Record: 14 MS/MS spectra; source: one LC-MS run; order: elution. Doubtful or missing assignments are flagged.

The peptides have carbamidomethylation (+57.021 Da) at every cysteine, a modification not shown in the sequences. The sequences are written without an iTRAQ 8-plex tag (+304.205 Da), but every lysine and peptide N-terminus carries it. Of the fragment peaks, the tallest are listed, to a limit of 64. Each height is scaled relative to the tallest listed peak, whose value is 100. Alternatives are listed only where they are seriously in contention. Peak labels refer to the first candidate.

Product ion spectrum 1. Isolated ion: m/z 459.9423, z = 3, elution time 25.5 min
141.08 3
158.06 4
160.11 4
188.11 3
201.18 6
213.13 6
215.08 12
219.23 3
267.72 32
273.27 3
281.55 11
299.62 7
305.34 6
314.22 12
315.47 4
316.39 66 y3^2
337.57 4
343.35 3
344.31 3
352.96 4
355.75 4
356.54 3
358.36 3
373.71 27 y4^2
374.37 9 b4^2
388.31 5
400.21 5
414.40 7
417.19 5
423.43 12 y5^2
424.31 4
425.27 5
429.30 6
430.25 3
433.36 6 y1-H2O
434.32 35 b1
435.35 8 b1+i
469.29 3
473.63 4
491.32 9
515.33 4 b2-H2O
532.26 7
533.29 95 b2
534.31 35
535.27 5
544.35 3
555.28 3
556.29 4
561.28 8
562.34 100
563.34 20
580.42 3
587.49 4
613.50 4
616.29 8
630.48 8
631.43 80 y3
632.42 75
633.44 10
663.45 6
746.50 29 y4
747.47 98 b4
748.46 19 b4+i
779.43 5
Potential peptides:
1. EVVDPT(-h2o)K - highly likely
Calculated monoisotopic mass: 1376.8125 Da | Protein match: Alpha-2-HS-glycoprotein (AHSG, P12763)

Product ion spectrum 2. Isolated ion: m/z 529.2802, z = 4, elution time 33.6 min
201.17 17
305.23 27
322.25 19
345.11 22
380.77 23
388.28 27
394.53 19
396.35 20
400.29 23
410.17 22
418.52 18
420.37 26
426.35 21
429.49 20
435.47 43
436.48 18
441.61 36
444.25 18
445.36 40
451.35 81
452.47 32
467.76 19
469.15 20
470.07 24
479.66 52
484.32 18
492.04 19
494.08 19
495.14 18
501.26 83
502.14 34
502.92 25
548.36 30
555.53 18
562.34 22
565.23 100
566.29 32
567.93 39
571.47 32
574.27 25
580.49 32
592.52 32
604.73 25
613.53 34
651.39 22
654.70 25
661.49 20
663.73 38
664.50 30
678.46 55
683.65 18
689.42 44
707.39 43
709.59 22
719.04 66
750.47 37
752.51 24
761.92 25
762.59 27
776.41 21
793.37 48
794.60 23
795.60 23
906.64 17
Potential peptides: unassigned

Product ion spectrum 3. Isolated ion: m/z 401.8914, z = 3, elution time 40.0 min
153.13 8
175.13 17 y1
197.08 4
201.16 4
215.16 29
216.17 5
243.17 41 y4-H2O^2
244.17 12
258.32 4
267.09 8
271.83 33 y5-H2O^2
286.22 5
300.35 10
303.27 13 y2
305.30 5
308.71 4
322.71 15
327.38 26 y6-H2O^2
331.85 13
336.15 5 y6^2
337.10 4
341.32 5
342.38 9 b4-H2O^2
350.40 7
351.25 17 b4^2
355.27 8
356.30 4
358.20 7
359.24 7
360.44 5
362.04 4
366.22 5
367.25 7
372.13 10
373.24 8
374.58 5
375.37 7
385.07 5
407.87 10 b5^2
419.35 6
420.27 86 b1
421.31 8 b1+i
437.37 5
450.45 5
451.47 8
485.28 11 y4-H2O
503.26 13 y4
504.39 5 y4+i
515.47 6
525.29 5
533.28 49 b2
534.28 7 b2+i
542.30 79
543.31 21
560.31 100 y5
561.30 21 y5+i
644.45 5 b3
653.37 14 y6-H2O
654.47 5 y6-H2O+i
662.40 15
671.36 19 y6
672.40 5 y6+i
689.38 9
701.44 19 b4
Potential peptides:
1. DLE(-h2o)GLSQR - highly likely
Calculated monoisotopic mass: 1202.6562 Da | Protein match: Myosin-9 (Myh9, Q62812)

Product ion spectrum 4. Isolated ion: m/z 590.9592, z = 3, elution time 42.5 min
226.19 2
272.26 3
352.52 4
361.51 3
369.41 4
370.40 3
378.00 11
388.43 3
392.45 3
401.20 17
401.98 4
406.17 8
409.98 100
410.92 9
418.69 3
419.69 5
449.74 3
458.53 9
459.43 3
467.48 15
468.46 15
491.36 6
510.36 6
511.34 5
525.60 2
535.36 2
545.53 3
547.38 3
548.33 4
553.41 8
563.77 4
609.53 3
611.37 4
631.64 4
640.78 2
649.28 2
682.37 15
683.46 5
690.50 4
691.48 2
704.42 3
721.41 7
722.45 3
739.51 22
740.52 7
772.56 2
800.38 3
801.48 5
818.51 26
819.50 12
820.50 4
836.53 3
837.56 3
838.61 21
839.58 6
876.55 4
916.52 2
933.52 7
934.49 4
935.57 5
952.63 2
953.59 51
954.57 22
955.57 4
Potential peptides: unidentified

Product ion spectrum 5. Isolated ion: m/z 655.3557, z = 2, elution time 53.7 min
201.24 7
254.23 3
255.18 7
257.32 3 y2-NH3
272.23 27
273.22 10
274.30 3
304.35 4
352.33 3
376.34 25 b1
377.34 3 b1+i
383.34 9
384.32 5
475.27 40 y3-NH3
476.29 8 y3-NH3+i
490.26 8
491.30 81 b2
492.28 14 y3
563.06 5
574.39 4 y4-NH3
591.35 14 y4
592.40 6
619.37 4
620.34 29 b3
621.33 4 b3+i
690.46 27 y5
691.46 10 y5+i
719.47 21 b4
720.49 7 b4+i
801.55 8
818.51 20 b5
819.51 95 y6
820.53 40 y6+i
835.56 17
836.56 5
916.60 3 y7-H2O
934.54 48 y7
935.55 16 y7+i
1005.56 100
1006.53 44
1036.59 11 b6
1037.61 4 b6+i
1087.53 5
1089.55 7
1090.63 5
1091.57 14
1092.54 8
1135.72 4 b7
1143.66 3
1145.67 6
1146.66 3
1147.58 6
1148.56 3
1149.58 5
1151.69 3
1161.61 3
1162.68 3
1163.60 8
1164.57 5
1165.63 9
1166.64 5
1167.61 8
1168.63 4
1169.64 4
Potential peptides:
1. ADEVVW(diox)VR - highly likely
Calculated monoisotopic mass: 1308.6981 Da | Protein match: Aspartate--tRNA ligase, cytoplasmic (Dars1, P15178)

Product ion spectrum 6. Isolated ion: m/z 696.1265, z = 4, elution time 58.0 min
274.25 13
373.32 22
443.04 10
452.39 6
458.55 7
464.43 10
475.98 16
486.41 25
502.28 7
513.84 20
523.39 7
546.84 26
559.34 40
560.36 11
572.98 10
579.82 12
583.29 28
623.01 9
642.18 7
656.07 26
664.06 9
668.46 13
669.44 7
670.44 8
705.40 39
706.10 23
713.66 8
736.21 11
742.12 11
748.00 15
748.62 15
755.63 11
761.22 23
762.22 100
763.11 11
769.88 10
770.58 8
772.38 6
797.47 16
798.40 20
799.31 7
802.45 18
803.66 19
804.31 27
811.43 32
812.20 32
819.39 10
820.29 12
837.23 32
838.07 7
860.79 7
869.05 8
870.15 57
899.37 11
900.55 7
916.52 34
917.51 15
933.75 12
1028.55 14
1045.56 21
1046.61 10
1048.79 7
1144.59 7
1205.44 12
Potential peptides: no reliable match

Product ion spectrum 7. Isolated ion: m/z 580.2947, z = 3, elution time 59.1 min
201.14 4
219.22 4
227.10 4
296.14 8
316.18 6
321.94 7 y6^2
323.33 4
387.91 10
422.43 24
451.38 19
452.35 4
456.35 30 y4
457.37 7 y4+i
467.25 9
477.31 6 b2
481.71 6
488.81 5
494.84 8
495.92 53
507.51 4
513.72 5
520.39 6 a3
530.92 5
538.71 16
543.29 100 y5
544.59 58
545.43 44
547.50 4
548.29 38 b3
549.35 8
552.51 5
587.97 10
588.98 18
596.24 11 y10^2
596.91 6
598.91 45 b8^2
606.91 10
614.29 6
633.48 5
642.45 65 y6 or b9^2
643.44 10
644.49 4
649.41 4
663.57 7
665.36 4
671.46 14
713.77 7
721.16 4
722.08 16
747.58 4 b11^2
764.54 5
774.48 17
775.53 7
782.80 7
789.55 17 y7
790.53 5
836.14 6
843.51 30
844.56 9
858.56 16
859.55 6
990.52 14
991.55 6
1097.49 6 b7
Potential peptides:
1. GDAP(ox)ECFVSPLAR - more likely than not

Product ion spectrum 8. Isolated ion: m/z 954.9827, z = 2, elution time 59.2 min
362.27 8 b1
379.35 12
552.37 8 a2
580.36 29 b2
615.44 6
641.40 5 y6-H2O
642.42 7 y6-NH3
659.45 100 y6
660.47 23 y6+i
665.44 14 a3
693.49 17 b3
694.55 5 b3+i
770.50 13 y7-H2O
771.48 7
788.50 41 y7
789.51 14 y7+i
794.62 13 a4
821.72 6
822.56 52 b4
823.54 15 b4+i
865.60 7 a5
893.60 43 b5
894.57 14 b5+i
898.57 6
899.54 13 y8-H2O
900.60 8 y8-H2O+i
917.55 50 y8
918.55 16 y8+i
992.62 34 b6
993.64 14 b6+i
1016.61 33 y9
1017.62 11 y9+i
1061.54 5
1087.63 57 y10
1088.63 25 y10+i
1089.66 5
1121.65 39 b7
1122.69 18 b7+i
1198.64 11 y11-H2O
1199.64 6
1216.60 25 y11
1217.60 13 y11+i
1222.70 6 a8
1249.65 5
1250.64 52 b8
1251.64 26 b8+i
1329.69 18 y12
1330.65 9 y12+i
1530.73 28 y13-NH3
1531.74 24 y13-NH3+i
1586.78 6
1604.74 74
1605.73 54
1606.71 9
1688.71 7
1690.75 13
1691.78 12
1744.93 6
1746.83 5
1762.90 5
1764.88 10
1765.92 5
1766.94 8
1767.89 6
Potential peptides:
1. GW(diox)LEAVEEPTQTGR - highly likely
Calculated monoisotopic mass: 1907.9532 Da | Protein match: Cullin-associated NEDD8-dissociated protein 2 (Cand2, Q9R0L4)

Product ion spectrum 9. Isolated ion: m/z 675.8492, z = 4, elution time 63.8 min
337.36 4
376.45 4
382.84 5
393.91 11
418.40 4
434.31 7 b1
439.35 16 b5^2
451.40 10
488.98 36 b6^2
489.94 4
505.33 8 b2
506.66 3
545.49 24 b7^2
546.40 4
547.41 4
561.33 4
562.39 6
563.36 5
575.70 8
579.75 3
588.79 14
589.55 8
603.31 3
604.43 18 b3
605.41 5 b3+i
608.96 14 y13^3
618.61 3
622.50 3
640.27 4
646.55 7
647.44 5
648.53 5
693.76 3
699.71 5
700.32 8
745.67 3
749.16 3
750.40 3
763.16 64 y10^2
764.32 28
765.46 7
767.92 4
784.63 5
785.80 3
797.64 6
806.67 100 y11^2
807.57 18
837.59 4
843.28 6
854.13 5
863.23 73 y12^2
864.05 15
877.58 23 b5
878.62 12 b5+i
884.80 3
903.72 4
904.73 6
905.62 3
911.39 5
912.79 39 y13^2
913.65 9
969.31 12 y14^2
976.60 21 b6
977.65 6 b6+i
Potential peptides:
1. EAVCIVLSDDT(-h2o)CSDEKIR - less likely
2. EAVCIVLSDDTCSD(-h2o)EKIR - less likely
3. EAVCIVLSDD(-h2o)TCSDEKIR - less likely
4. EAVCIVLSDDTCS(-h2o)DEKIR - less likely
Localization is not certain.

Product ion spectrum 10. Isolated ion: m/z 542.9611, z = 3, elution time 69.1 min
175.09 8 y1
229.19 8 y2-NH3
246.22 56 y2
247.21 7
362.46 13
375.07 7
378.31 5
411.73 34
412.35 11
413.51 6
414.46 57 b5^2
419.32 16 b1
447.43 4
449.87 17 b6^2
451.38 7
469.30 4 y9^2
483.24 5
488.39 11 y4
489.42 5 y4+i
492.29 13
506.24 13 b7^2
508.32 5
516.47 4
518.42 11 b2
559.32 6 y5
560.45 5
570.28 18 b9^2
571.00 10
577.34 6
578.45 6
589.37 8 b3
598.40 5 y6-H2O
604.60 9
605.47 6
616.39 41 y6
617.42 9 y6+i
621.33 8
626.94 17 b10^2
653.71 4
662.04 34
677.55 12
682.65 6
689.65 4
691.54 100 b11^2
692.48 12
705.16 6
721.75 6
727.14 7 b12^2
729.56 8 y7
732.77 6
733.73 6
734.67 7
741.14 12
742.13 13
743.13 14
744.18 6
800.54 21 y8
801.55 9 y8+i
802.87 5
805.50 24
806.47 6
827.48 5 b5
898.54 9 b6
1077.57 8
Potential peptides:
1. NVATDALGALEAR and a sodium ion in place of a proton (+21.982 Da), position not fixed by the fragments - highly likely
Protein match: Receptor expression-enhancing protein 6 (Reep6, Q5XI60)

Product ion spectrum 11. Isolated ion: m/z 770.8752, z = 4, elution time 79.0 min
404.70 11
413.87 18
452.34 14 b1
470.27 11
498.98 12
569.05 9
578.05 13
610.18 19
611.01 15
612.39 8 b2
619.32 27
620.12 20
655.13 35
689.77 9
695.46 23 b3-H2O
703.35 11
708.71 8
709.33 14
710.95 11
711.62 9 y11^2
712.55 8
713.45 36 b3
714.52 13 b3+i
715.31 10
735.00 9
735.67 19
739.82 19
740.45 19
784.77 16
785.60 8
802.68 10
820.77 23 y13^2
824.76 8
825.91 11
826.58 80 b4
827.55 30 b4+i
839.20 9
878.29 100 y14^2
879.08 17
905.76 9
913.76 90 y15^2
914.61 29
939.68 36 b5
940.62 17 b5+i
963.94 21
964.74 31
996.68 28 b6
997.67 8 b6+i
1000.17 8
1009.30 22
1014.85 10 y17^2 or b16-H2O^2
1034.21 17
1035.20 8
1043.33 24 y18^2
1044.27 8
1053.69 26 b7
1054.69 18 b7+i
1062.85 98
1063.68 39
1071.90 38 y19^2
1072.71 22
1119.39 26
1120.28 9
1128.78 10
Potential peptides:
1. FCTLLGGTTADAM(ox)CP(ox)ILEFEADRR - about even

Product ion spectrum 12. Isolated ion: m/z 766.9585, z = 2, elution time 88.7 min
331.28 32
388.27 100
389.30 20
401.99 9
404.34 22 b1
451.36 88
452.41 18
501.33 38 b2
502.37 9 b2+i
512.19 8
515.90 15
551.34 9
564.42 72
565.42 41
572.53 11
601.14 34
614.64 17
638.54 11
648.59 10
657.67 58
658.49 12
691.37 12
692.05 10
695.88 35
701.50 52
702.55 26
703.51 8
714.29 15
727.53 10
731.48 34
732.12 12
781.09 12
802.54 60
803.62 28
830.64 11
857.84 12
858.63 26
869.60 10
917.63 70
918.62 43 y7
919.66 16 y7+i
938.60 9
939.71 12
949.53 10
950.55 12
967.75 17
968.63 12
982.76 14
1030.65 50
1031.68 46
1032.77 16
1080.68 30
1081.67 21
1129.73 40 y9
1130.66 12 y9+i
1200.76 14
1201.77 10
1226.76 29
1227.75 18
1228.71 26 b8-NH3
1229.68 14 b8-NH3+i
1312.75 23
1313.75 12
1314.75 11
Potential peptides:
1. VPNSVLW(diox)LLR - about even

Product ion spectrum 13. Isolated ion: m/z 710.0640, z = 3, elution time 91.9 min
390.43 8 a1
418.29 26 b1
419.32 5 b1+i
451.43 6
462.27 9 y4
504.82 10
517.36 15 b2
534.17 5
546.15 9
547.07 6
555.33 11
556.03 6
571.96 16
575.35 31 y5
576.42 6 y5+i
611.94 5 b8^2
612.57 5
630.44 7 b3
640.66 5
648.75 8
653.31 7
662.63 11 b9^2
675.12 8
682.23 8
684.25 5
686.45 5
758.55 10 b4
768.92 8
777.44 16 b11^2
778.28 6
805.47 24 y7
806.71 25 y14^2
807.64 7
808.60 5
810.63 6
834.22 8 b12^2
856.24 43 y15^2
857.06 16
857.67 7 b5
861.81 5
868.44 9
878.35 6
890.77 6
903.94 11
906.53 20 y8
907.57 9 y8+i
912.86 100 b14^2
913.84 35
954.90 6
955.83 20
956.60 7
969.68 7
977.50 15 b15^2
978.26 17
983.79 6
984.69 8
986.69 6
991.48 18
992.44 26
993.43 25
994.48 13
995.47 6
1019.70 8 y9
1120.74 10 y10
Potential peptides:
1. LVLQVETLTTELSAER, carrying a sodium ion in place of a proton (+21.982 Da) at an undetermined site - highly likely
Protein match: Myosin heavy chain 14 (Myh14, A0A8I6A9A3)

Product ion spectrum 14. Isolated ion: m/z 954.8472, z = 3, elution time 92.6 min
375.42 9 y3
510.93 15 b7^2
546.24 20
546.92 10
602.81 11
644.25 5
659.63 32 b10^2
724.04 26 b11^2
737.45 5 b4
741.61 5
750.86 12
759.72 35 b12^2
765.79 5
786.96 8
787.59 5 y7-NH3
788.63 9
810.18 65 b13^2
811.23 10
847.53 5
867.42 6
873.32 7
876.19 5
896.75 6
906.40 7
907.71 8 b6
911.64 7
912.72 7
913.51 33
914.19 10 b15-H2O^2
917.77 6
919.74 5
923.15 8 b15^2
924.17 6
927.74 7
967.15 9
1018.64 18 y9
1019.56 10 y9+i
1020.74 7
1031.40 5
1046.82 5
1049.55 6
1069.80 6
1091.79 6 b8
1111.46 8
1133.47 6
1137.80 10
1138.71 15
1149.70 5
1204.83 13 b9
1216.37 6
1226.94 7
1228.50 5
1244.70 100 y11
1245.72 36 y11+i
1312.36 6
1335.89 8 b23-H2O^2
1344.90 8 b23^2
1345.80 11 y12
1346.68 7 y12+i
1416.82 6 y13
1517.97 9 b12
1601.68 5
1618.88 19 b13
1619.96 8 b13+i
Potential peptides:
1. M(ox)GVEAVLALLEATPETP(ox)ACVVSLR - less likely

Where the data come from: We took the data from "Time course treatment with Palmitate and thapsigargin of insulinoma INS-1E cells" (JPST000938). Biological source: Rattus rattus. Experimental condition: material: INS-1E insulinoma cells; strain: INS-1E. Protease used: trypsin. Spectra were recorded on LTQ Orbitrap Velos using CID fragmentation. MS2 resolution: low (0.5 m/z tolerance).